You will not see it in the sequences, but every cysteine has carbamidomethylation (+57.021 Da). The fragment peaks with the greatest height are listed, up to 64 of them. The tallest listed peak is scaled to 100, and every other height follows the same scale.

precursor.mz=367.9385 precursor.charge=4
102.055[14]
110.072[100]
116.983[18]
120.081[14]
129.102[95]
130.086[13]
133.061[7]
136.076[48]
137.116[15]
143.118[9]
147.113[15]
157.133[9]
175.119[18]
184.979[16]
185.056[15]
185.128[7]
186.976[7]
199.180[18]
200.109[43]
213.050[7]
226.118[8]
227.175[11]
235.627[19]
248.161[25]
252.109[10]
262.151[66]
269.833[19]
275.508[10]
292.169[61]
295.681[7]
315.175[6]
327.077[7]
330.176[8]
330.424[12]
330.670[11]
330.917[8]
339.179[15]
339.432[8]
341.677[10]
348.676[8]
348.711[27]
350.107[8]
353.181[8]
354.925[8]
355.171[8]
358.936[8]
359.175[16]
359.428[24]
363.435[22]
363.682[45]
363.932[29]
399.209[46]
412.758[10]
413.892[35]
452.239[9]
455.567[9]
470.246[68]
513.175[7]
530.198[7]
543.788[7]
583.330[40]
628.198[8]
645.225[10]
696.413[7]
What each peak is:
y1: 175.119
y2: 262.151
y3: 399.209
y3^2: 200.109
y4: 470.246
y4^2: 235.627
y5: 583.330
y5^2: 292.169
y6: 696.413
y6^2: 348.711
y7^2: 412.758
y7^3: 275.508
y10^3: 413.892
y11^4: 339.179
b4: 530.198
b5: 645.225
y4-18: 452.239
b2-17: 213.050
b3-17: 350.107
b4-17: 513.175
b5-17: 628.198
parent-18^4: 363.435
parent-17^4: 363.682
int(LA-28): 157.133
int(LA): 185.128
int(IL-28): 199.180
int(IL): 227.175
int(NH): 252.109
imm H: 110.072
imm Y: 136.076
y11^4 M+1: 339.432
parent-17^4 M+1: 363.932
Match: N(deam)NHYDKILAHSR (50%); or NN(deam)HYDKILAHSR (45%)
Same sequence; the site is what is uncertain.
Source protein: Periostin (POSTN, Q15063); Protein's organism: Homo sapiens

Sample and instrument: The sample was sourced from Homo sapiens. Sample conditions: material: breast tumour tissue (FFPE) spiked with super-SILAC mix. Peptides were fragmented with HCD.